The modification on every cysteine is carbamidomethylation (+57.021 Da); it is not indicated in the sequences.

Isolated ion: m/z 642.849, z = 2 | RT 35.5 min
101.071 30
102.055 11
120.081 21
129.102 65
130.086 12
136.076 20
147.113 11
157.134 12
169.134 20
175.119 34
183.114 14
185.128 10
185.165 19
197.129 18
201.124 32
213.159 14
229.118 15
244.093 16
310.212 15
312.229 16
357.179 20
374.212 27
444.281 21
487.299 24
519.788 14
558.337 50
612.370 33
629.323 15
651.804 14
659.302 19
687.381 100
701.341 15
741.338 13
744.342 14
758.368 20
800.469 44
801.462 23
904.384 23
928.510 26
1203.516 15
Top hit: LDQQLEAIQAR
ID confidence: very strong
Competing matches: none
PTMs: none; Formula: C54H93N17O19; Calculated mass: 1283.6834 Da; Matched intensity: 50%; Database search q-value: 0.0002; Species: Candida albicans; Observed mass: 1283.683 Da; Order taken from the database: L1-D2, Q9-A10
Ions assigned:
Q immonium: 101.071
E immonium: 102.055
int AI-28: 157.134
y1: 175.119
int AI: 185.128
a2: 201.124
b2: 229.118
int DQ: 244.093
b3: 357.179
y3: 374.212
y4: 487.299
y9-18(2+): 519.788
y5: 558.337
y6: 687.381
y7: 800.469
y8: 928.510

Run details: The biological material was derived from Candida albicans. The sample: strain: T0; genotype: wild type; material: cells; medium: YPD; time: exponential phase (OD 1.0-1.5). Digestion of the proteins employed trypsin. Spectrometer: Q Exactive.